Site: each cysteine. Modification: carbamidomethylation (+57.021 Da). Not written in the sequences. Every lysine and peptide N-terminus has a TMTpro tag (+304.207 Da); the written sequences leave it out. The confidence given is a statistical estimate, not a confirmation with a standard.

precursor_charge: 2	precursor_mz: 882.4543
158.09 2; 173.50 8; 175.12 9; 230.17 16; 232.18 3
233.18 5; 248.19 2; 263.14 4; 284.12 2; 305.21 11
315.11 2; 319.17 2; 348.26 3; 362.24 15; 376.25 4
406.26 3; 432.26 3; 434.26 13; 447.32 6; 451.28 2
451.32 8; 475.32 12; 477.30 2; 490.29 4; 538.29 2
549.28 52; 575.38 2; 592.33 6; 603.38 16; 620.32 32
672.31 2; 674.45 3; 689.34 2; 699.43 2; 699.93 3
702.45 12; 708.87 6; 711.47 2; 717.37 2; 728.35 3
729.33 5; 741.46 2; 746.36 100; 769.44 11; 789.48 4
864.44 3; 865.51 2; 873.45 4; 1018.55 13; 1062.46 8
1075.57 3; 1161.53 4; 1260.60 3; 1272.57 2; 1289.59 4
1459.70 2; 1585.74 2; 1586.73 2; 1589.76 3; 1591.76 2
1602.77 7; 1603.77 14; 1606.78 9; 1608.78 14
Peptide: GIQVSNDGPCLGSR
Assignment confidence: secure, 99%
PTMs: only the fixed ones | Molecular formula: C66[13C]7H123N21[15N]2O25S | Error: -0.9 ppm | Share of listed intensity explained: 49% | Cleavages seen: 10 of 13 | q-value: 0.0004 | From protein: Long-chain-fatty-acid--CoA ligase 1 (Acsl1, P18163) | Residues: 100-113 | Neutral mass: 1762.894 Da
Fragment assignments:
158.09 2 y1-NH3+; 173.50 8 ?; 175.12 9 y1+; 230.17 16 ?; 232.18 3 ?
233.18 5 ?; 248.19 2 ?; 263.14 4 ?; 284.12 2 ?; 305.21 11 whole tag
315.11 2 GPC internal; 319.17 2 y3+; 348.26 3 ?; 362.24 15 b1+; 376.25 4 ?
406.26 3 ?; 432.26 3 y4+; 434.26 13 ?; 447.32 6 a2+; 451.28 2 ?
451.32 8 ?; 475.32 12 b2+; 477.30 2 ?; 490.29 4 ?; 538.29 2 ?
549.28 52 ?; 575.38 2 a3+; 592.33 6 ?; 603.38 16 b3+; 620.32 32 ?
672.31 2 y6-NH3+; 674.45 3 a4+; 689.34 2 y6+; 699.43 2 ?; 699.93 3 ?
702.45 12 b4+; 708.87 6 ?; 711.47 2 ?; 717.37 2 ?; 728.35 3 y7-H2O+
729.33 5 y7-NH3+; 741.46 2 ?; 746.36 100 y7+; 769.44 11 ?; 789.48 4 b5+
864.44 3 ?; 865.51 2 ?; 873.45 4 prec-H2O++; 1018.55 13 b7+; 1062.46 8 y10+
1075.57 3 b8+; 1161.53 4 y11+; 1260.60 3 ?; 1272.57 2 y12-NH3+; 1289.59 4 y12+
1459.70 2 ?; 1585.74 2 ?; 1586.73 2 ?; 1589.76 3 ?; 1591.76 2 ?
1602.77 7 ?; 1603.77 14 ?; 1606.78 9 ?; 1608.78 14 ?

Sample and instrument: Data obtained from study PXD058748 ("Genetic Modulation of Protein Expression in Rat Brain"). Source species: Rattus norvegicus. The sample: material: whole brain. Enzyme: trypsin. Fragmentation by HCD; spectra measured on Orbitrap Fusion.